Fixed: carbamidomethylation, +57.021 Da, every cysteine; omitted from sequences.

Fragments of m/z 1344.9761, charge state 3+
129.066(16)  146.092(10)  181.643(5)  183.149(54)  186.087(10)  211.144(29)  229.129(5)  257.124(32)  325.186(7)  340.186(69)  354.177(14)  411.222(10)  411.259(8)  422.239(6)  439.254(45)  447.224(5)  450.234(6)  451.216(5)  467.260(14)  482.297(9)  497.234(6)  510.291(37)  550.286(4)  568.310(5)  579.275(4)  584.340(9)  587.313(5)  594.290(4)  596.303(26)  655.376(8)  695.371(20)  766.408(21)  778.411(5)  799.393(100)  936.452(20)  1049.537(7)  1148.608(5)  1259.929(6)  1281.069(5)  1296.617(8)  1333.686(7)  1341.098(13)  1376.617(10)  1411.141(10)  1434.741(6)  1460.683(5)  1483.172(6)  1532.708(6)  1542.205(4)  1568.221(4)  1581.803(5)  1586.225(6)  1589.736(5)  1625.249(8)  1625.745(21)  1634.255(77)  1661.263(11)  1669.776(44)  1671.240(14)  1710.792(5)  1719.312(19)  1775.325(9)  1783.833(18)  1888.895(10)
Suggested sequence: AGQPIEVAPSYVFLACNHCSSYFTGQVLHPN[+0.9840]GGAVVNA
Est. probability: 0.95
Calculated monoisotopic mass: 4031.8935 Da
Intensity explained: 83%
Cleavages seen: 19 of 37
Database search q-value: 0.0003
Observed mass: 4031.906 Da
Matched peaks:
- b2, 129.066
- int PI-CO, 183.149
- y2-H2O, 186.087
- int PI, 211.144
- a3, 229.129
- b3, 257.124
- int PIE, 340.186
- b4, 354.177
- int PIEV, 439.254
- int PSYV, 447.224
- b5-NH3, 450.234
- b5, 467.260
- int PN[+0.9840]GGAV, 497.234
- int PIEVA, 510.291
- a6, 568.310
- b6-NH3, 579.275
- y7, 587.313
- int PSYVF, 594.290
- b6, 596.303
- b7, 695.371
- b8, 766.408
- y9, 799.393
- y10, 936.452
- y11, 1049.537
- y12, 1148.608
- y24^2, 1281.069
- y14, 1333.686
- y26^2, 1411.141
- y15, 1434.741
- y27^2, 1460.683
- y28^2, 1542.205
- y16, 1581.803
- y30-H2O^2, 1625.249
- y30-NH3^2, 1625.745
- y30^2, 1634.255
- y31-NH3^2, 1661.263
- y31^2, 1669.776
- y32-NH3^2, 1710.792
- y32^2, 1719.312
- y33-NH3^2, 1775.325
- y33^2, 1783.833
- y35^2, 1888.895

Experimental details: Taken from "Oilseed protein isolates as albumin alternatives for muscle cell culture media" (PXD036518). Alkaline extraction (pH 12.5), acid precipitation (pH 4.5), resolubilization at pH 7.2, 3 kDa ultrafiltration; DTT/IAA, S-trap trypsin digestion; nanoLC C18 100-min gradient, Orbitrap Exploris 480 DDA. Recorded for this sample: organism: Brassica napus; material: rapeseed protein isolate; extract: alkaline extraction, acid precipitation, soluble at pH 7.2, ultrafiltration 3 kDa. Proteins were proteolysed with trypsin. The mass spectrometer used was Orbitrap Exploris 480, with HCD as the fragmentation method.